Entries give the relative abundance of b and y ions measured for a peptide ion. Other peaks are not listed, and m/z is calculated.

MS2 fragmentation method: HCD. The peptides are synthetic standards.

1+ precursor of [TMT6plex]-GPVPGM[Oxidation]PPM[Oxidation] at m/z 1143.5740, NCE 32
263.11 , 7 (y2)
287.19 , 8 (b1)
360.16 , 55 (y3)
384.24 , 5 (b2)
483.31 , 100 (b3)
507.19 , 2 (y4)
580.37 , 2 (b4)
637.39 , 42 (b5)
661.27 , 16 (y6)
784.42 , 66 (b6)
881.48 , 3 (b7)

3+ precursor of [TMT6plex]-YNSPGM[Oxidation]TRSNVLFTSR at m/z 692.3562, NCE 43
175.12 , 100 (y1)
262.15 , 21 (y2)
363.20 , 24 (y3)
393.23 , 44 (b1)
462.25 , 3 (y8 2+)
507.28 , 57 (b2)
510.27 , 44 (y4)
540.30 , 79 (y9 2+)
590.83 , 22 (y10 2+)
594.31 , 74 (b3)
623.35 , 46 (y5)
677.32 , 11 (b10 2+)
722.42 , 18 (y6)
726.86 , 9 (b11 2+)
748.38 , 40 (b5)
783.40 , 7 (b12 2+)
836.46 , 23 (y7)
923.49 , 40 (y8)

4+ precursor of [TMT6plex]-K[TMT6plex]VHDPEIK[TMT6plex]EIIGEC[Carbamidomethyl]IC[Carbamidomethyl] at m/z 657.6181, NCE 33
179.05 , 81 (y1)
292.13 , 18 (y2)
294.22 , 1 (b1 2+)
343.75 , 1 (b2 2+)
388.90 , 1 (b6 3+)
412.28 , 5 (b3 2+)
426.59 , 1 (b7 3+)
452.16 , 3 (y3)
469.79 , 100 (b4 2+)
518.32 , 1 (b5 2+)
545.68 , 6 (b8 3+)
582.84 , 6 (b6 2+)
587.43 , 1 (b1)
588.69 , 32 (b9 3+)
626.39 , 56 (b10 3+)
638.23 , 1 (y5)
639.38 , 2 (b7 2+)
664.08 , 46 (b11 3+)
683.09 , 21 (b12 3+)
686.50 , 1 (b2)
726.10 , 59 (b13 3+)
751.31 , 2 (y6)
779.45 , 51 (b14 3+)
817.14 , 5 (b15 3+)
882.53 , 1 (b9 2+)
938.58 , 5 (b4)
939.08 , 4 (b10 2+)
995.62 , 2 (b11 2+)
1088.65 , 3 (b13 2+)
1168.67 , 2 (b14 2+)